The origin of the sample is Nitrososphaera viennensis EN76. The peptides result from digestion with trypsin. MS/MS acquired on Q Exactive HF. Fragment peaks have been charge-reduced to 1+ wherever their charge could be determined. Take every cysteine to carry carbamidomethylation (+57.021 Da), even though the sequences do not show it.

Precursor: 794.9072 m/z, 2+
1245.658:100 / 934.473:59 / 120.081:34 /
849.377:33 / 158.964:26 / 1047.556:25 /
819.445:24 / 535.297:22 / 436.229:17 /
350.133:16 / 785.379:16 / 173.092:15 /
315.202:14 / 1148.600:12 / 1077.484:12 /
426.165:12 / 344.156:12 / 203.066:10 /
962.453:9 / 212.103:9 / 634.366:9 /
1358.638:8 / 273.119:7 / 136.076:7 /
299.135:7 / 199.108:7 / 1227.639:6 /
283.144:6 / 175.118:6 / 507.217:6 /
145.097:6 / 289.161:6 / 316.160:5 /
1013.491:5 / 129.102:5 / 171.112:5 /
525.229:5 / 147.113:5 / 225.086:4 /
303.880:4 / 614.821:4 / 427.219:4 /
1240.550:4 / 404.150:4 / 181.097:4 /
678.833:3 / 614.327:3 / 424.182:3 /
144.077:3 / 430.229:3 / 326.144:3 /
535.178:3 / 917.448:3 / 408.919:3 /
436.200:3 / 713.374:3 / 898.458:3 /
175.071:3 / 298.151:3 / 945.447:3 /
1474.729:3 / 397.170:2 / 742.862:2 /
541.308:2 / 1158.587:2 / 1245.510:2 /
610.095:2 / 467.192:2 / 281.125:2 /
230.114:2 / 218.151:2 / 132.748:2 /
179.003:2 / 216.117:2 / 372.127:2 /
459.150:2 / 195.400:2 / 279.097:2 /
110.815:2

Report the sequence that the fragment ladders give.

Neutral mass 1587.800 Da (precursor m/z 794.9072, 2+).

Here is the y series, read from the C-terminus and starting from water plus a proton (19.018):
y1 175.118: +156.100 = R
y2 289.161: +114.043 = N
y3 436.229: +147.068 = F
y4 535.297: +99.068 = V
y5 634.366: +99.069 = V
y7 819.445: +185.079 = possibly A + N, or G + Q
y8 934.473: +115.028 = D
y9 1047.556: +113.083 = L/I
y10 1148.600: +101.044 = T
y11 1245.658: +97.058 = P
Taking the last y ion from MH+ leaves 343.15 = a gap of unknown composition

b series, N-terminal residue first, counted from a proton (1.007):
b2 173.092: +172.085 = possibly A + T
b3 230.114: +57.022 = G
b4 344.156: +114.042 = N

These steps get as far as <172.085>GNPTLD<185.079>VVFNR, leaving the gaps open. I and L are not distinguished.

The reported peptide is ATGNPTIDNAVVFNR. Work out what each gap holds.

- AT: calculated 172.085, observed 172.085
- NA: calculated 185.080, observed 185.079
Its calculated mass is 1587.801 Da, and the precursor gives 1587.800.

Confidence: 99%
Marked peaks: 120.081 imm(F) | 145.097 a2 | 171.112 internal-AV | 173.092 b2 | 175.118 y1 | 181.097 internal-PT-H2O | 199.108 internal-PT | 212.103 b3-H2O | 230.114 b3 | 273.119 internal-TGN | 289.161 y2 | 316.160 a4 | 326.144 b4-H2O | 344.156 b4 | 424.182 b5-NH3 | 427.219 internal-PTID | 436.229 y3 | 525.229 b6-NH3 | 535.297 y4 | 614.327 y11-H2O++ | 614.821 y11-NH3++ | 634.366 y5 | 819.445 y7 | 917.448 y8-NH3 | 934.473 y8 | 1047.556 y9 | 1148.600 y10 | 1227.639 y11-H2O | 1245.658 y11